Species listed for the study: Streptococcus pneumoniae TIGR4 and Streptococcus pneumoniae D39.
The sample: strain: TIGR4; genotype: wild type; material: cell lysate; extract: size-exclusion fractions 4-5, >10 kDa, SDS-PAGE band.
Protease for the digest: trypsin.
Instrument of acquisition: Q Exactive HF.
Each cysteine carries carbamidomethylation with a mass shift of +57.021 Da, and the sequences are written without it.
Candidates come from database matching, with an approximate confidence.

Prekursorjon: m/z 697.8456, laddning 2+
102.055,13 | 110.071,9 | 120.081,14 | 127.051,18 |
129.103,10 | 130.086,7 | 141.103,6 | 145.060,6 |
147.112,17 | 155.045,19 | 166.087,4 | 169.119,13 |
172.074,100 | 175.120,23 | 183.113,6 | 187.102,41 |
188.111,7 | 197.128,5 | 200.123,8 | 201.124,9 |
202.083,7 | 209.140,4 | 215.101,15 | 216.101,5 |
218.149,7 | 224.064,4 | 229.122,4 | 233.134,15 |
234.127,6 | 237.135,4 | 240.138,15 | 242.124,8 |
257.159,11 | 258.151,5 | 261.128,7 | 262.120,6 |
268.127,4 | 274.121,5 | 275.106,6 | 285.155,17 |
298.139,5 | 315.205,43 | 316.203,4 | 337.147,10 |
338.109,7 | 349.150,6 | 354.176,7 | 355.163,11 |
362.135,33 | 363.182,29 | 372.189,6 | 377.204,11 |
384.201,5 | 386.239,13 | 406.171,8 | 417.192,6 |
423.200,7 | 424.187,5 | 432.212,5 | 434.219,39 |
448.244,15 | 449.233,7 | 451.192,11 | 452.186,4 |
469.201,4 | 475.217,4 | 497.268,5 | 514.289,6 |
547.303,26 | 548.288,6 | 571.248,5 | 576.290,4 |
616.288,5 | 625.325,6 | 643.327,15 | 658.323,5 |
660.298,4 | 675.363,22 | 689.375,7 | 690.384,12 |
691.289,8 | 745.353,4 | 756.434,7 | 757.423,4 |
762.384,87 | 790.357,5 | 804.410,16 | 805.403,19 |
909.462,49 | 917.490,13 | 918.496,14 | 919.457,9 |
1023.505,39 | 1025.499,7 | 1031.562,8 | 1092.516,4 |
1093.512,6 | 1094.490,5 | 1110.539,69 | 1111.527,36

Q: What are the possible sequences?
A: GNISNFSQLAGMR
Reliability: confident, 99%

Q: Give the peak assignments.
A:
m/z 172.07: b2
m/z 1110.54: y10
m/z 909.46: y8
m/z 1023.51: y9
m/z 434.22: y4
m/z 363.18: y3
m/z 547.30: y5
m/z 175.12: y1
m/z 675.36: y6
m/z 155.05: b2-NH3
m/z 285.16: b3
m/z 120.08: immonium F
m/z 355.16: b4-NH3
m/z 257.16: a3
m/z 201.12: internal-IS
m/z 202.08: internal-SN
m/z 354.18: b4-H2O
m/z 183.11: internal-IS-H2O
m/z 417.19: y4-NH3
m/z 1093.51: y10-NH3
m/z 349.15: internal-SNF
m/z 372.19: b4
m/z 262.12: internal-NF
m/z 268.13: b3-NH3
m/z 469.20: b5-NH3
Probably mixed in: DGSFFHVETGEELEQAPAK, 3+, precursor 697.66. Ions: y1 147.11, y2 218.15, y3 315.21, y4 386.24, b6 691.29, b7 790.36